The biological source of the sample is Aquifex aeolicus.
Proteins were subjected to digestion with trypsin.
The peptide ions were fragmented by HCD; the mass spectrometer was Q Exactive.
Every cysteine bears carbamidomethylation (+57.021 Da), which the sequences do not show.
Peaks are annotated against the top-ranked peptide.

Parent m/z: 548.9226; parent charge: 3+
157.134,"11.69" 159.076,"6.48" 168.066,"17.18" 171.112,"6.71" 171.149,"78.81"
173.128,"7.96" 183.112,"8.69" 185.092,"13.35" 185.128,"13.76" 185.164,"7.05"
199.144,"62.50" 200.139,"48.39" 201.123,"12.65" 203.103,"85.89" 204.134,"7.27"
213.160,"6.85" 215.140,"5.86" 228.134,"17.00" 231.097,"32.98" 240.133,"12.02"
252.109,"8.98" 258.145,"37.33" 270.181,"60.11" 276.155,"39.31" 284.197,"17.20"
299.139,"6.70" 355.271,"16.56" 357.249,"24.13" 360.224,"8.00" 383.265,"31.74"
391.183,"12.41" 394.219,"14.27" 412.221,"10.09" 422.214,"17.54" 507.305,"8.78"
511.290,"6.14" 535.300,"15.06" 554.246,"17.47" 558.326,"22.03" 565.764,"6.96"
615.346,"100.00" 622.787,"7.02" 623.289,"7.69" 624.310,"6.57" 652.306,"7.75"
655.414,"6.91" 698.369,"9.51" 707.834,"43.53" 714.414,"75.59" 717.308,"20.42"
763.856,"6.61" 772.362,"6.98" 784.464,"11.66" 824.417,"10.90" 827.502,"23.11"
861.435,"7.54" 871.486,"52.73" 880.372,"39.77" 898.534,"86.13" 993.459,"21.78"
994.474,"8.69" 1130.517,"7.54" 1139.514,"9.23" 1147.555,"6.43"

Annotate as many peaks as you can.
* 276.155 = y2+
* 391.183 = y3+
* 554.246 = y4+
* 717.308 = y5+
* 880.372 = y6+
* 993.459 = y7+
* 1130.517 = y8+
* 565.764 = y8++
* 622.787 = y9++
* 707.834 = y11++
* 772.362 = y12++
* 231.097 = b2+
* 652.306 = b6+
* 258.145 = y2-H2O+
* 763.856 = y12-NH3++
* 203.103 = a2+
* 624.310 = a6+
* 422.214 = GLNH internal
* 623.289 = y9++ isotope

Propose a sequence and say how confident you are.
TEGLNHIYYYDEK - 0.99

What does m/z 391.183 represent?
It is y3+ at m/z 391.183: the last 3 residues (DEK), charge 1+.